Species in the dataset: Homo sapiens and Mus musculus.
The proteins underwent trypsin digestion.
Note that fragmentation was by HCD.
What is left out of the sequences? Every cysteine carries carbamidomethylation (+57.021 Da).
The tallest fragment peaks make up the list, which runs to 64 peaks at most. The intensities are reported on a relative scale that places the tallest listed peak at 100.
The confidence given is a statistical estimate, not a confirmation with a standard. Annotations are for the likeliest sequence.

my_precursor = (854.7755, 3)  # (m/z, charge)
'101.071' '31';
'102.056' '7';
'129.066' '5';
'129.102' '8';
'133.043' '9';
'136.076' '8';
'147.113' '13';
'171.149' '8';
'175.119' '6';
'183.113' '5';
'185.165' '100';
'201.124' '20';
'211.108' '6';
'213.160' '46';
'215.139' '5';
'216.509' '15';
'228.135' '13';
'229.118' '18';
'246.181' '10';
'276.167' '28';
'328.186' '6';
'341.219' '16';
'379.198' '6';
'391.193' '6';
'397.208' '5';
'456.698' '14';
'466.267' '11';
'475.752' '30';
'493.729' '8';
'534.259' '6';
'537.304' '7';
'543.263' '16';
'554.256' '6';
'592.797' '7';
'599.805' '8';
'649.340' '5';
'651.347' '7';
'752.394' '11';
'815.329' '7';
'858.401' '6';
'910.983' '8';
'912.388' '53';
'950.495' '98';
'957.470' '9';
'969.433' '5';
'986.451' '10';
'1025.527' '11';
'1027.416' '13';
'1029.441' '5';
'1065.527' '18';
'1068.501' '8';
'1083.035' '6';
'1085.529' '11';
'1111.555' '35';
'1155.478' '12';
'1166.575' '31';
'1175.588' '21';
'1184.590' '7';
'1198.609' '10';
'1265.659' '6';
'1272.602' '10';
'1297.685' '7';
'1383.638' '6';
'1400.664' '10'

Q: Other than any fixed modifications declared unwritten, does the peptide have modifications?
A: No reportable modification.

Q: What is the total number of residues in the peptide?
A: 24 residues in total.

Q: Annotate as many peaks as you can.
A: y1 (147.113), y2 (246.181), y4 (466.267), y5 (537.304), y6 (651.347), y7 (752.394), y9 (950.495), y9²⁺ (475.752), y10 (1065.527), y11 (1166.575), y19²⁺ (1025.527), y20²⁺ (1083.035), y21²⁺ (1111.555), y22²⁺ (1175.588), b2 (213.160), b3 (341.219), b11 (1198.609), b11²⁺ (599.805), b12 (1297.685), b12²⁺ (649.340), y1-H2O (129.102), a2 (185.165), AG internal (129.066), VT-H2O internal (183.113), VT internal (201.124), VQ internal (228.135), immonium Q (101.071), immonium E (102.056), immonium Y (136.076)

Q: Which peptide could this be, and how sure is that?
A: IVQGDTEGRLEVVTDPTTNAGYVK, 0.98
Likely also present: EVVSLTEECCAEGADPTCYDTR (3+), giving y1 (175.119), b2 (229.118), y2 (276.167), b3 (328.186), y3 (391.193), y4 (554.256), y7 (912.388), y8 (1027.416), y10 (1155.478)